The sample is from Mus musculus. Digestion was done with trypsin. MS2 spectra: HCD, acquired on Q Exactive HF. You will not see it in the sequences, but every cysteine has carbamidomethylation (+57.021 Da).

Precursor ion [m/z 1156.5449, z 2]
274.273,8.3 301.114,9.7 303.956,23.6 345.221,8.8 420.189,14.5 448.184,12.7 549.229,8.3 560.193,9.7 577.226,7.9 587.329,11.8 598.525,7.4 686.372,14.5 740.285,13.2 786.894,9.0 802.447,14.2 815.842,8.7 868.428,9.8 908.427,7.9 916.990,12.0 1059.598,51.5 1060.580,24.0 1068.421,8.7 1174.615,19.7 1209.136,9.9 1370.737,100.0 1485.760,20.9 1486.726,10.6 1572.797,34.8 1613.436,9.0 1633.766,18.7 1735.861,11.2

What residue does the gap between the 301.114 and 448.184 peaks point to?
The spacing comes out at 147.070. That corresponds to phenylalanine (F), residue mass 147.068.

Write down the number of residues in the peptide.
The peptide is 21 residues long.

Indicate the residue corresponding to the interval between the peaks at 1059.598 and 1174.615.
Difference 115.017, in line with aspartate (D) (residue mass 115.027).

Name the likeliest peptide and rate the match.
ADNFEYSDPVDGSISKNQGLR
Estimated probability: 99%

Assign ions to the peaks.
ion	m/z
y13	1370.737
y10	1059.598
y15	1572.797
y14	1485.760
y11	1174.615
a4	420.189
y7	802.447
b6	740.285
b4	448.184
y5	587.329
y16	1735.861
y16 2+	868.428
b5-NH3	560.193
b3	301.114
y15 2+	786.894
y3	345.221
a5	549.229
b5	577.226

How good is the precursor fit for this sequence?
The calculated m/z is 1156.5431, so the error is +1.5 ppm.